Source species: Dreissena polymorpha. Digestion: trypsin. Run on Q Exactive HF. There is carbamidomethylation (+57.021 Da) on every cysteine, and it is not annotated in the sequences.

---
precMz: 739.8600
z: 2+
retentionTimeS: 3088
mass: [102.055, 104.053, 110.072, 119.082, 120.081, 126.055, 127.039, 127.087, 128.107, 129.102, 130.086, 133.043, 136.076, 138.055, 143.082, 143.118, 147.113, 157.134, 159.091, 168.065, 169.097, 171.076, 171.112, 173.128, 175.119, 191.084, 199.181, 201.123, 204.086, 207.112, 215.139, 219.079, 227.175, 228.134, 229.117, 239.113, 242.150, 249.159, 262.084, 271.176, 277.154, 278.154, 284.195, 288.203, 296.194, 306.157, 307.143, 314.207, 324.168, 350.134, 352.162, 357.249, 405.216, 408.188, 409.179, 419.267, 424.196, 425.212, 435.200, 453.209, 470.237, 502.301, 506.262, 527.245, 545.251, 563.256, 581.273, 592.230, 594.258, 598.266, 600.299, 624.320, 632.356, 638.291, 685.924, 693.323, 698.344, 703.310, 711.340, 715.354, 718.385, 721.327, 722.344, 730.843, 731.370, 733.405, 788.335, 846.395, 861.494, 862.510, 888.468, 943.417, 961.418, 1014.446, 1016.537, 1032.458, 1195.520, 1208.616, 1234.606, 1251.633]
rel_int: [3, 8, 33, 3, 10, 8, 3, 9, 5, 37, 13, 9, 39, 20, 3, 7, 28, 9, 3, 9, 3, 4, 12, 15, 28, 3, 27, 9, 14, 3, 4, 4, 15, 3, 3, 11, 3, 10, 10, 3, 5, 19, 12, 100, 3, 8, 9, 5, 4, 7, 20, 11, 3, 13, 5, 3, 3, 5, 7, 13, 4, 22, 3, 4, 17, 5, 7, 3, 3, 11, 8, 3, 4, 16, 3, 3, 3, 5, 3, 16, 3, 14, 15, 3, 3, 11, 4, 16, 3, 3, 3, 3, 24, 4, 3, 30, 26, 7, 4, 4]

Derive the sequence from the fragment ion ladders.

The neutral mass is 1477.705 Da for the 2+ precursor at m/z 739.8600.

y series, read from the C-terminus, starting from water plus a proton (19.018):
y1 147.113: +128.095 = K
y2 307.143: +160.030 = C(+57.02)
y3 408.188: +101.045 = T
y4 545.251: +137.063 = H
y6 715.354: +170.103 = maybe A + V, or G + L/I; order not shown
y7 846.395: +131.041 = M
y8 961.418: +115.023 = D
y9 1032.458: +71.040 = A
y10 1195.520: +163.062 = Y
Final y -> MH+: 283.19 = a gap, left open

b series, N-terminal end first, starting from the mass of a proton (1.007):
b2 171.112: +170.105 = maybe A + V, or G + L/I; order not shown
b3 284.195: +113.083 = L/I

Combined: <gap 170.105>LYADM<gap 170.103>HTCK. These steps give only the mass of each gap. L stands for leucine or isoleucine, which have the same mass.

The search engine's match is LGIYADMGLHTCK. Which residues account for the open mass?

- LG: calculated 170.106, observed 170.105
- GL: calculated 170.106, observed 170.103
The peptide's calculated mass is 1477.706 Da.

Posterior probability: 0.99
Annotation: imm. M 104.053; imm. H 110.072; y1-H2O 129.102; y1-NH3 130.086; imm. C(cam) 133.043; imm. Y 136.076; a2 143.118; y1 147.113; b2 171.112; b3 284.195; y2 307.143; int(YAD) 350.134; y3 408.188; y4-H2O 527.245; y4 545.251; y10++ 598.266; y6 715.354; y7 846.395; y8-H2O 943.417; y8 961.418; y9-H2O 1014.446; y9 1032.458; y10 1195.520